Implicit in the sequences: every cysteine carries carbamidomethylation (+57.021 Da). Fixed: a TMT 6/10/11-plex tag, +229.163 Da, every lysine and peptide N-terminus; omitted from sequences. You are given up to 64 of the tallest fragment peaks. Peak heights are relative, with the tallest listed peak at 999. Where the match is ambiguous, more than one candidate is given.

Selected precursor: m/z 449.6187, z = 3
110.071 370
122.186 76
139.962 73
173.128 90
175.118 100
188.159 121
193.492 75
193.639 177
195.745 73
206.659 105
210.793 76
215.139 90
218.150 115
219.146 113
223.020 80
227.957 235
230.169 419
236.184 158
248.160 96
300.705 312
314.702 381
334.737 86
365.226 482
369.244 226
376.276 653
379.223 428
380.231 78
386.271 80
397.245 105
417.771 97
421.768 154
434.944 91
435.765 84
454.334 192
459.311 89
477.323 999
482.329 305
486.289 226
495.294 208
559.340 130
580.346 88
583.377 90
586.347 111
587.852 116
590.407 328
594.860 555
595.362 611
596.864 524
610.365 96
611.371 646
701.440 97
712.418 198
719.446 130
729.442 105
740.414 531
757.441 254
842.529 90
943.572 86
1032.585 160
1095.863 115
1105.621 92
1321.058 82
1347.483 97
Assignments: y1 376.28 | y2 477.32 | y3 590.41 | y4 719.45 | b1 386.27 | b1++ 193.64 | b3++ 314.70 | b4 757.44 | b4++ 379.22 | b5++ 435.77 | b6++ 486.29 | y2-H2O 459.31 | y4-H2O 701.44 | y6-H2O 943.57 | b2-NH3 482.33 | b3-NH3 611.37 | b4-NH3 740.41 | a4 729.44 | int(LT) 215.14 | whole tag 230.17
Proposed peptide: RLEELTK
Estimated probability: 98%
Mods: only the fixed ones | Formula: C54[13C]8H109N13[15N]2O17 | Neutral mass: 1345.834 Da

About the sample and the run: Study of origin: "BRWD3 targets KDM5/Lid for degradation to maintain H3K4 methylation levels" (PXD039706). The analysed material came from Drosophila melanogaster. Recorded for this sample: material: embryos; time: 18-24 h after egg laying; extract: anti-HA immunoprecipitation; mixed conditions: BRWD3-HA IP and Oregon-R control IP, 3 replicates each. Proteolysis was carried out with trypsin. How were the spectra acquired? On Orbitrap Fusion, using HCD.